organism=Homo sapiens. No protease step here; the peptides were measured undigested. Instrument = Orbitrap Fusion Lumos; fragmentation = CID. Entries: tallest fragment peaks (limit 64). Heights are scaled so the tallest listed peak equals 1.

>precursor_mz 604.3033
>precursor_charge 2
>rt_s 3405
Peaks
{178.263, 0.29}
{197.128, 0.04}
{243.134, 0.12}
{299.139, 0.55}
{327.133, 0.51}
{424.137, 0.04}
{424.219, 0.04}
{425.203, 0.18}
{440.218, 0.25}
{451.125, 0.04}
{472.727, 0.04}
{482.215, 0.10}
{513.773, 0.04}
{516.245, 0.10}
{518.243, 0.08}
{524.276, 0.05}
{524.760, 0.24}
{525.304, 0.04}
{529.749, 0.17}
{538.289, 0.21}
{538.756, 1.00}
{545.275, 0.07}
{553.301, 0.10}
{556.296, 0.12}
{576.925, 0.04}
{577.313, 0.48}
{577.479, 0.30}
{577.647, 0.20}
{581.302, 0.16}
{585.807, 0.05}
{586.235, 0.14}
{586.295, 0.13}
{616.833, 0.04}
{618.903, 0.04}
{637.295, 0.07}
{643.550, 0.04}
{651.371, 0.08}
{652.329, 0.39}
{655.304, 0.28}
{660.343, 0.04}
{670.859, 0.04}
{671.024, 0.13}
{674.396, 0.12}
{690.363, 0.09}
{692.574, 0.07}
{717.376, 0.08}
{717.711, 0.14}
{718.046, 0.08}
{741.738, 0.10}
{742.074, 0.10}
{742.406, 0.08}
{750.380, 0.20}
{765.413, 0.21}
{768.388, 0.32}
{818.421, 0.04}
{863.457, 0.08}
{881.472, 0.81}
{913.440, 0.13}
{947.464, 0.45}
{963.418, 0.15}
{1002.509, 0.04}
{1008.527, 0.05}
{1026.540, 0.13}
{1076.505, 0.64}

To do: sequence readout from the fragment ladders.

A neutral mass of 1206.592 Da follows from the precursor at m/z 604.3033 with charge 2+.

The y-ion series, read from the C-terminus, with a start of 19.018 (water plus a proton):
y 518.243: +499.225 = unidentified residues
y 655.304: +137.061 = H
y 768.388: +113.084 = L/I
y 881.472: +113.084 = L/I
Gap from the last y ion to MH+: 326.13 = maybe Y + Y

b ions, from the N-terminus, starting at a proton (1.007):
b2 327.133: +326.126 = maybe Y + Y
b3 440.218: +113.085 = L/I
b4 553.301: +113.083 = L/I
b5 690.363: +137.062 = H
b6 818.421: +128.058 = Q
b7 947.464: +129.043 = E
b8 1076.505: +129.041 = E
Final b -> MH+ less water: 113.08 = L/I

Partial sequence: <gap 326.126>LLHQEEL. Read L as L or I.

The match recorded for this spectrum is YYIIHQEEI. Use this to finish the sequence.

Gap 326.126 -> YY (326.127)
The whole peptide comes to 1206.592 Da, against 1206.592 measured.

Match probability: 0.99
Assignments: y4+ 518.243, y5+ 655.304, y6+ 768.388, y7+ 881.472, b2+ 327.133, b3+ 440.218, b4+ 553.301, b5+ 690.363, b6+ 818.421, b7+ 947.464, b8+ 1076.505, b8++ 538.756, y2-H2O+ 243.134, y5-H2O+ 637.295, y6-H2O+ 750.380, y7-H2O+ 863.457, b8-H2O++ 529.749, a2+ 299.139, a4+ 525.304
Likely also present: EEALILDNKY (2+), giving y3+ 424.219, b5+ 556.296, y5+ 652.329, y6+ 765.413, b9+ 1026.540